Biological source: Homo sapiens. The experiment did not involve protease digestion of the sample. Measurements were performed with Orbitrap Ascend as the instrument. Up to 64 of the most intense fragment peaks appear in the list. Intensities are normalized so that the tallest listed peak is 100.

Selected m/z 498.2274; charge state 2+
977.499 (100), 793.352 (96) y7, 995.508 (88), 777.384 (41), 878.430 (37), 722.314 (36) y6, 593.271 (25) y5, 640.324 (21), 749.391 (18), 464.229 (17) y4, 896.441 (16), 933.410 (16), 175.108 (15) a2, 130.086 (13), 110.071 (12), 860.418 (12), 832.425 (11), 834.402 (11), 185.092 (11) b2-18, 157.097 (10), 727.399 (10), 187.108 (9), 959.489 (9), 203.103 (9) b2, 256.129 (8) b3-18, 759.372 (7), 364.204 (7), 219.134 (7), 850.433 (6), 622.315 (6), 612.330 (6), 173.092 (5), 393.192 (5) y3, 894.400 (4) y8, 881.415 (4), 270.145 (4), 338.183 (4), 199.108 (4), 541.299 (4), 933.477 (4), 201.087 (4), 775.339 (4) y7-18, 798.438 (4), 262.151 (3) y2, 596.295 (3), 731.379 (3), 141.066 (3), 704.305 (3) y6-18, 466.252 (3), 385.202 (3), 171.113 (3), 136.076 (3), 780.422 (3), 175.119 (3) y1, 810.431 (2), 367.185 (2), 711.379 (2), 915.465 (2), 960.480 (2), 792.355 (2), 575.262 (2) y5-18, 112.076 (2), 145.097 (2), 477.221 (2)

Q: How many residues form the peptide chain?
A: It contains 9 residues.

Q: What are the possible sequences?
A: TTAEEAMSR - 0.99

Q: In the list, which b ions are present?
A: b2.

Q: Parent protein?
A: Large proline-rich protein BAG6 (BAG6, P46379), residues 978 to 986.